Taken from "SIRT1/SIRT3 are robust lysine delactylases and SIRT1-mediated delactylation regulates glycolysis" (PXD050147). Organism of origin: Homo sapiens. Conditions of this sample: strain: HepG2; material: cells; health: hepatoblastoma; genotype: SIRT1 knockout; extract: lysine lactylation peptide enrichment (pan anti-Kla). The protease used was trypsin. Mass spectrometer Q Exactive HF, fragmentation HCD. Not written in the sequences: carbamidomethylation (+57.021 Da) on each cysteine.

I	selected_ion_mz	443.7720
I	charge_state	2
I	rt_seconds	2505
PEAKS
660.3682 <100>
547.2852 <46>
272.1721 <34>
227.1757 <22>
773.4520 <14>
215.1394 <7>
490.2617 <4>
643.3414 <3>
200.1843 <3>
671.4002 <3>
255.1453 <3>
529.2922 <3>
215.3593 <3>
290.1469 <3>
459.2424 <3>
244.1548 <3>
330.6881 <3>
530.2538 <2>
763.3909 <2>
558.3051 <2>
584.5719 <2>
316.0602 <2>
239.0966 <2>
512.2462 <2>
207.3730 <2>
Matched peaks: 290.15 y2, 490.26 y3, 547.29 y4, 660.37 y5, 330.69 y5²⁺, 773.45 y6, 227.18 b2, 530.25 y4-NH3, 643.34 y5-NH3
Putative peptide: LLLGK[+72.0211]DR 75%; alternatively none of these 25%